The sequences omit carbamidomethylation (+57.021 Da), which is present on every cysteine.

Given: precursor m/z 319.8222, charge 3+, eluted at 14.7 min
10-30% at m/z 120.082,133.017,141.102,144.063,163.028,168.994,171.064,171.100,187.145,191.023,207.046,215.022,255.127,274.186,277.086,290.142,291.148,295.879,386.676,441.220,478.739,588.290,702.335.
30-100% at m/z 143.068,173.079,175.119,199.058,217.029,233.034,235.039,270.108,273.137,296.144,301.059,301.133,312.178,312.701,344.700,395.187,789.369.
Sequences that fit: {"APSNFEHR": "high, 99%"}
Modified residues: none
Formula: C41H60N14O13
Precursor mass error: -1.7 ppm
Bonds covered: 7 of 7
Organism: Homo sapiens
Annotation:
imm(F): 120.082
a2: 141.102
y1: 175.119
y7^3: 296.144
y2: 312.178
y6-NH3^2: 386.676
y6^2: 395.187
y3: 441.220
y4: 588.290
y5: 702.335
y6: 789.369

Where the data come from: Sample organism: Homo sapiens. The spectra were recorded with HCD fragmentation.